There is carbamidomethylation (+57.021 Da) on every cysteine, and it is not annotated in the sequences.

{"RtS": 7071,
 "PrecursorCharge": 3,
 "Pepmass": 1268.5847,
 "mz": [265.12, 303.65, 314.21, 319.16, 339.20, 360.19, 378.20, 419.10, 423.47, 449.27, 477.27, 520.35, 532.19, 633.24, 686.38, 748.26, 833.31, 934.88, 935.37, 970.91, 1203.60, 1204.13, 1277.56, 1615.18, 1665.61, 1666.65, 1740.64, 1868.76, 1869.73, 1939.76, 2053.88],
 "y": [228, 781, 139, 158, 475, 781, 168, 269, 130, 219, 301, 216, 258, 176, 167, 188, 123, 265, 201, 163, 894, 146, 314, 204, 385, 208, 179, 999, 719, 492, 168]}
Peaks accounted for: 319.16 = y3 | 1868.76 = y16 | 934.88 = y16++ | 1939.76 = y17 | 1277.56 = y22++ | 265.12 = b2 | 378.20 = b3 | 477.27 = b4 | 360.19 = b3-H2O | 449.27 = a4 | 314.21 = TIV internal | 339.20 = PLQ internal
Best candidate: YTIVVSATASDAAPLQYLAPYSGCSMGEYFRDN[+0.9840]GK
Est. probability: 0.50
Competing matches: none found

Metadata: Species in the dataset: Caenorhabditis elegans and Homo sapiens. The peptides result from digestion with trypsin. Spectra were acquired by HCD fragmentation; the instrument was Q Exactive HF.